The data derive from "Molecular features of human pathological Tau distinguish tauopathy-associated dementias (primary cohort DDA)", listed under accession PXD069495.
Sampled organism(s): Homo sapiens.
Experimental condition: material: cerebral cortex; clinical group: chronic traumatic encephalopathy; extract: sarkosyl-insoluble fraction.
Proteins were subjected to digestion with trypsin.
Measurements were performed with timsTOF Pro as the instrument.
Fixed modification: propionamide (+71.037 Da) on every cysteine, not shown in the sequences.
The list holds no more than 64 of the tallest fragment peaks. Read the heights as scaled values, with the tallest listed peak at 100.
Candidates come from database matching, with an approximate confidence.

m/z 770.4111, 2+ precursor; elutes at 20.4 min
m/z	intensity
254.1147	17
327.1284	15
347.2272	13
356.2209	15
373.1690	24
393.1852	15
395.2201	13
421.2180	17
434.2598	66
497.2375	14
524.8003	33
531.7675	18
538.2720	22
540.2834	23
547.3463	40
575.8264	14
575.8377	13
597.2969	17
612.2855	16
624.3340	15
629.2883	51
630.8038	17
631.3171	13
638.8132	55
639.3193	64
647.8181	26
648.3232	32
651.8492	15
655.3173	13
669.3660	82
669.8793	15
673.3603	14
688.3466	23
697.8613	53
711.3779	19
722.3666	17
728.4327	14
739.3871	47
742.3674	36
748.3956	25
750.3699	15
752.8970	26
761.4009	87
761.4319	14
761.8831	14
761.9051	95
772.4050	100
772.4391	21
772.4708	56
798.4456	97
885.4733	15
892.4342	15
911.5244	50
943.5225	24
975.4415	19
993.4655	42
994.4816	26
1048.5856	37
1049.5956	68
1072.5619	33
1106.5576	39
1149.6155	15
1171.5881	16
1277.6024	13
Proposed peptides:
1. TTSTTHINHISTVK: 99%
Modifications: none
Chemical formula: C65H110N20O23
Intensity explained: 54%
Backbone bonds with an ion: 9 of 13
Peptide ends: one end was not made by the enzyme
Order not fixed by the main ion series: S3-T4, N8-H9, V13-K14
Peak assignments: 798.45 is y7, 761.91 is prec-NH3++, 761.40 is prec-H2O++, 669.37 is y12++, 434.26 is y4, 639.32 is b12-NH3++, 638.81 is b12-H2O++, 629.29 is b6, 911.52 is y8, 993.47 is b9, 547.35 is y5, 1106.56 is b10, 1048.59 is y9, 742.37 is b7, 524.80 is y9++, 648.32 is b12++ iso1, 647.82 is b12++, 373.17 is b4-H2O, 688.35 is b13-H2O++, 711.38 is y13-NH3++, 597.30 is b11++, 1149.62 is y10, 497.24 is b9++, 347.23 is y3, 1277.60 is b12-NH3